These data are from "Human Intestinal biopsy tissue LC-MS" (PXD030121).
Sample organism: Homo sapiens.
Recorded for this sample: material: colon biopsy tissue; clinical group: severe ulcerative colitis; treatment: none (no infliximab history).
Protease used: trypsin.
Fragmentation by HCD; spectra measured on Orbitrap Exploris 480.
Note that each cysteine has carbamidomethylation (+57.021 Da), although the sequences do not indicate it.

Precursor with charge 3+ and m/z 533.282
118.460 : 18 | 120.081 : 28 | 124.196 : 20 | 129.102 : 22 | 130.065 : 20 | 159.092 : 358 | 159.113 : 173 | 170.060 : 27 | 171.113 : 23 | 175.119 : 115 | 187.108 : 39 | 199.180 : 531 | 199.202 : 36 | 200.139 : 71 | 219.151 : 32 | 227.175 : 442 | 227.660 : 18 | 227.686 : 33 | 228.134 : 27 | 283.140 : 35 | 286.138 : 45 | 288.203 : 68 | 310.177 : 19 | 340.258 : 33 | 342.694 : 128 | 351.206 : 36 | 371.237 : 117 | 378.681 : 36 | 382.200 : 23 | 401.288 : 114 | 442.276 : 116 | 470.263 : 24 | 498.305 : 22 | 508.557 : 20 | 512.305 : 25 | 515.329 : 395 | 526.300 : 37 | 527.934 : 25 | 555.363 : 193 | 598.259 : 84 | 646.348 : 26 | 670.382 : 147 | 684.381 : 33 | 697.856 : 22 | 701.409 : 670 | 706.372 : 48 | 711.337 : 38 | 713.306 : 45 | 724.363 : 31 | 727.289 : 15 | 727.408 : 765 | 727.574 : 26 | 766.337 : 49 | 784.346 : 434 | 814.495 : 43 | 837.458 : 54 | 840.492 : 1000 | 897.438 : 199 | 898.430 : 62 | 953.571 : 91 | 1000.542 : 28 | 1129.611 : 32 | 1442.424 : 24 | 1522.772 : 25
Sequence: SVN[Ammonia-loss]GKEDAIWNLLR
Chance of being right: 0.65
Lower-ranked matches: none
Precursor neutral mass: 1596.824 Da
Peak annotations: imm(W) at 159.092 | a2 at 159.113 | y1 at 175.119 | b2 at 187.108 | int. LL-CO at 199.180 | int. NL-CO at 200.139 | int. LL at 227.175 | int. NL at 228.134 | int. N[Ammonia-loss]GK at 283.140 | y2 at 288.203 | y5-NH3++ at 342.694 | y5++ at 351.206 | y3 at 401.288 | y4-NH3 at 498.305 | y4 at 515.329 | y5-NH3 at 684.381 | y12-NH3++ at 697.856 | y5 at 701.409 | y12++ at 706.372 | b7 at 713.306 | b8-H2O at 766.337 | b8 at 784.346 | y6 at 814.495 | b9 at 897.438 | y9 at 1129.611